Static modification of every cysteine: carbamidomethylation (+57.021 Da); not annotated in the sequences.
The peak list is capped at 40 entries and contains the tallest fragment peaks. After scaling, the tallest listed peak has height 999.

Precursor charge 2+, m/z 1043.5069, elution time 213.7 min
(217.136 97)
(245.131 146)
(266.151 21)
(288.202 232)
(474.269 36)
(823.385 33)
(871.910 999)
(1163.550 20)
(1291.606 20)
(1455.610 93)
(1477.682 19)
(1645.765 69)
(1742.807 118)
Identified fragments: 217.136 [a2], 245.131 [b2], 266.151 [internal PPA], 288.202 [y2], 474.269 [y4], 823.385 [y14++], 871.910 [y15++], 1163.550 [y10], 1291.606 [y11], 1477.682 [y12], 1645.765 [y14], 1742.807 [y15]
Plausible peptides:
* MLVPPAWQNVETMDADLR (0.90)
Explained intensity: 95%; Protein's organism: Pseudomonas putida; Neutral mass: 2084.999 Da; Order taken from the database: M1-L2, P5-A6, N9-D14, A15-D16, L17-R18

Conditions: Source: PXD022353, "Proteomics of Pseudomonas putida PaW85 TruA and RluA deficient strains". Origin (species): Pseudomonas putida KT2440. The sample: strain: PaW85 (KT2440 isogenic); material: whole cells; genotype: wild type; medium: M9 glucose + casamino acids; time: mid-log phase. The peptides result from digestion with trypsin. Measured on LTQ Orbitrap XL.